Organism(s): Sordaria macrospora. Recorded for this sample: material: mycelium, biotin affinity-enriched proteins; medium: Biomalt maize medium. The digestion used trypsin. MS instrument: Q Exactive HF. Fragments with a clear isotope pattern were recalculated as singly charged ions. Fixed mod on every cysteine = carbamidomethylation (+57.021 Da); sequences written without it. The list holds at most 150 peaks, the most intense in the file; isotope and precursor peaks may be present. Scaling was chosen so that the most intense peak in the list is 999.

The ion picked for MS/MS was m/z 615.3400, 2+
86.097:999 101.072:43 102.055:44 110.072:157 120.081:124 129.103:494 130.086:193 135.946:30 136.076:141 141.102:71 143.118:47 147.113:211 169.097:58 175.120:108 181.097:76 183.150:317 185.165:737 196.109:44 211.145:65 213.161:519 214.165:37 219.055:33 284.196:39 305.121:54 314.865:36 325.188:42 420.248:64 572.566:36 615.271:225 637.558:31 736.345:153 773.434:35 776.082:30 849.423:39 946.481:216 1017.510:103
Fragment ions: y(1) +K 147.113; y(4) +TTA 420.248; y(7) +NSD 736.345; y(8) +I 849.423; y(9) +P 946.481; y(10) +A 1017.510; b(2) +IV 213.161; b(3) +A 284.196; y(1)-H2O 129.103; y(1)-NH3 130.086; a(2) 185.165; int. AP-CO 141.102; int. AP 169.097; int. PI-CO 183.150; int. PI 211.145; int. PIN 325.188; immonium L/I 86.097; b(2) 13C 214.165
Sequence: IVAPINSDTTAK
Estimated confidence: firm
Modifications: none | Calculated mass: 1228.6663 Da | Error: -0.7 ppm | Bond coverage: 6 of 11 | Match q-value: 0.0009 | Protein match: GAR domain-containing protein (SMACR_03084, A0A8S8ZH73) | Precursor neutral mass: 1228.665 Da